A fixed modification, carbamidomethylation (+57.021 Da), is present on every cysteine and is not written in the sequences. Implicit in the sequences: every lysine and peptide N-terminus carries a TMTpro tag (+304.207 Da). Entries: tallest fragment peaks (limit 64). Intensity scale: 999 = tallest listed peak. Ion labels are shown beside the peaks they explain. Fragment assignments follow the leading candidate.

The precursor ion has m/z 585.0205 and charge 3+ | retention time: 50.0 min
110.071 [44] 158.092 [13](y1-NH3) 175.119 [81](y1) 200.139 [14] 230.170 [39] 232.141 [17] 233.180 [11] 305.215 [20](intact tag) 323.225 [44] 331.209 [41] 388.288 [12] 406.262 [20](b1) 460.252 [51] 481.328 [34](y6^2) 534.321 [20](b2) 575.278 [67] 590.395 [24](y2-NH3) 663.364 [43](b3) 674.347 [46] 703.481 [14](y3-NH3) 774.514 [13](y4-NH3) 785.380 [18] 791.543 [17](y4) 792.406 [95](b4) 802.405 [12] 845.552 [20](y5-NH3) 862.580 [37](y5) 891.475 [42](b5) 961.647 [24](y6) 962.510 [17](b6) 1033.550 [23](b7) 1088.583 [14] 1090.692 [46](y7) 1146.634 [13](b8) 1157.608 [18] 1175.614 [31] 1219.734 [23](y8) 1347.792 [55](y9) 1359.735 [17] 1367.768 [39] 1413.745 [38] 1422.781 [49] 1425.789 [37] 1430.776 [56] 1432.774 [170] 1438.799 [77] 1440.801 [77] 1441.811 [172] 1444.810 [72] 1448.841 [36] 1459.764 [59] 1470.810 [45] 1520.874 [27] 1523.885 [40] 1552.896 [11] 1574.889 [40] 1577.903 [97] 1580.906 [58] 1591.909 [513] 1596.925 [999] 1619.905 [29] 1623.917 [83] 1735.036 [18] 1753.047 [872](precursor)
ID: TQEEVAALKR (prob. 0.90)
Modified residues: only the fixed ones
Molecular formula: C64[13C]14H135N17[15N]4O23
Calculated mass: 1752.0391 Da
Mass error: +0.3 ppm
Matched intensity: 32%
Protein match: ELKS/Rab6-interacting/CAST family member 1 (Erc1, Q811U3)
Measured neutral mass: 1752.040 Da
Order not fixed by the main ion series: none

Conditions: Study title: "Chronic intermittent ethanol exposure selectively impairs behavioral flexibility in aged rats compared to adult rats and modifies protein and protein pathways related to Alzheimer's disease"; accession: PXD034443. The sample under study is from Rattus norvegicus. Conditions of this sample: material: hippocampus; time: young adult (8 weeks old at start); tmt mix: ethanol gavage and water gavage rats; fraction: 1. Digested with trypsin. The instrument used was Q Exactive HF.